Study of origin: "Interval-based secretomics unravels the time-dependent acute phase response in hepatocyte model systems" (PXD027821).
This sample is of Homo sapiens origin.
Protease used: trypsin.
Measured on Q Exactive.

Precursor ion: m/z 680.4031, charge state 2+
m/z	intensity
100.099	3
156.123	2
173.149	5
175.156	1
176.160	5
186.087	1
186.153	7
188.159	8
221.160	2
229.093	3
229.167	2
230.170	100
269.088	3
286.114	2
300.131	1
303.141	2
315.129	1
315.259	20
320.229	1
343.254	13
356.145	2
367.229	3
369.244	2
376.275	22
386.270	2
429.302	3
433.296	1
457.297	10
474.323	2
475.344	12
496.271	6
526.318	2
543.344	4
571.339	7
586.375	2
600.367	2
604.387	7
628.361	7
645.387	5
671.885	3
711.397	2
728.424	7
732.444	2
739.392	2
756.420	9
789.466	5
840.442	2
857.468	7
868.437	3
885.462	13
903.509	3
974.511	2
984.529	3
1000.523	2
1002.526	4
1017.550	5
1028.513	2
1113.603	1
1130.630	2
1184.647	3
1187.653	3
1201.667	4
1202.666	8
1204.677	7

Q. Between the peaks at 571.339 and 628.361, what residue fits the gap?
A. The observed gap, 57.022, agrees with the residue mass of glycine (G), 57.021.

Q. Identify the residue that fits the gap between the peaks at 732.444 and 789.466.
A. The gap equals 57.022 and corresponds to glycine (G), which has a residue mass of 57.021.

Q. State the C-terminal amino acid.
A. Residue: lysine (K).

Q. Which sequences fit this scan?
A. [TMT6plex]-INNGQEVK[TMT6plex]
P(correct): 99%

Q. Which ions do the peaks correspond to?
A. 186.087 int GQ, 229.093 int NN, 230.170 intact tag, 286.114 int NNG, 300.131 int NGQ, 315.129 int GQE, 315.259 a1, 343.254 b1, 376.275 y1, 429.302 a2, 457.297 b2, 475.344 y2, 543.344 a3, 571.339 b3, 586.375 y3-H2O, 600.367 a4, 604.387 y3, 628.361 b4, 671.885 p-NH3++, 728.424 a5, 732.444 y4, 739.392 b5-NH3, 756.420 b5, 789.466 y5, 857.468 a6, 868.437 b6-NH3, 885.462 b6, 903.509 y6, 984.529 b7, 1000.523 y7-NH3, 1017.550 y7